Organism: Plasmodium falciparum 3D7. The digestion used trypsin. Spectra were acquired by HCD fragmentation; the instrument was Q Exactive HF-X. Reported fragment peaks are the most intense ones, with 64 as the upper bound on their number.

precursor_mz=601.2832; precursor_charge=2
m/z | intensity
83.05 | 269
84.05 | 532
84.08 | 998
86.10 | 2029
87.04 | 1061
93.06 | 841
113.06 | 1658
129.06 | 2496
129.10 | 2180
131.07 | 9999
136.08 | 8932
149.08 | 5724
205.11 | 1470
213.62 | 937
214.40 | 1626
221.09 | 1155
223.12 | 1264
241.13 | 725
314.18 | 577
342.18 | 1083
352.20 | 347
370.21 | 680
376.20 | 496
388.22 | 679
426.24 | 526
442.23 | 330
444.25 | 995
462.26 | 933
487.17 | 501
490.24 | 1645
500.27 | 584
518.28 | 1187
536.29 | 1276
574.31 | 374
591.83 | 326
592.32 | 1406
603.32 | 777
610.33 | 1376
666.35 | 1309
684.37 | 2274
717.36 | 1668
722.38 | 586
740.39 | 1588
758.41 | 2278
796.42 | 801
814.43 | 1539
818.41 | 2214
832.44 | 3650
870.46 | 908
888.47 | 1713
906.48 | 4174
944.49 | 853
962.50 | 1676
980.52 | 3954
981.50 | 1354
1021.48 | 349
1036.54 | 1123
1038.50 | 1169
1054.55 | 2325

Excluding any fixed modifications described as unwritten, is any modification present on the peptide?
None.

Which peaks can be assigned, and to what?
376.20 = y3 +NSR, 490.24 = y4 +N, 603.32 = y5 +I, 717.36 = y6 +N, 818.41 = y7 +T, 1038.50 = y9 +GY, 221.09 = b2 +YG, 342.18 = int. NIN, 86.10 = L/I immonium, 136.08 = Y immonium

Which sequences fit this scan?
{"YGYTNINNSR": 0.99}